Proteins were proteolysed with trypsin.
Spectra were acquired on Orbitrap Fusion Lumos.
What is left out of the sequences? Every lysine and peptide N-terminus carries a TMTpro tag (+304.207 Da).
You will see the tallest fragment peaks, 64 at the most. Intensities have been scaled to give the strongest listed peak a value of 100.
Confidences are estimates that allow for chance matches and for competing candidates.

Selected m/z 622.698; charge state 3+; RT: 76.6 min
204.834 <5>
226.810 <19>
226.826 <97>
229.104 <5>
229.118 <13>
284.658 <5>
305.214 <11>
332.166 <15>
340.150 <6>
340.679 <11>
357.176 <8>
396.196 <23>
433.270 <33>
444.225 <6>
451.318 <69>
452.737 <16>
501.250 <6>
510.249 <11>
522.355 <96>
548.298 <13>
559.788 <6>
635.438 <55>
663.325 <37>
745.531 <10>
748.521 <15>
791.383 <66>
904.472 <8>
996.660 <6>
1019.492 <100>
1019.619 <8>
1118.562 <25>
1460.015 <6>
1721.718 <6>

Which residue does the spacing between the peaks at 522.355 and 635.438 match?
Delta = 113.083; match: leucine or isoleucine (L/I) (residue mass 113.084).

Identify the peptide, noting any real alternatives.
1) QN(deam)DQIDVLLAK, very likely, 95%

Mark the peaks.
b6 1019.492
y2 522.355
y1 451.318
b4 791.383
y3 635.438
b3 663.325
b1 433.270
b7 1118.562
y4 748.521
b2 548.298
internal ID 229.118
whole tag 305.214
internal DQI 357.176
b5 904.472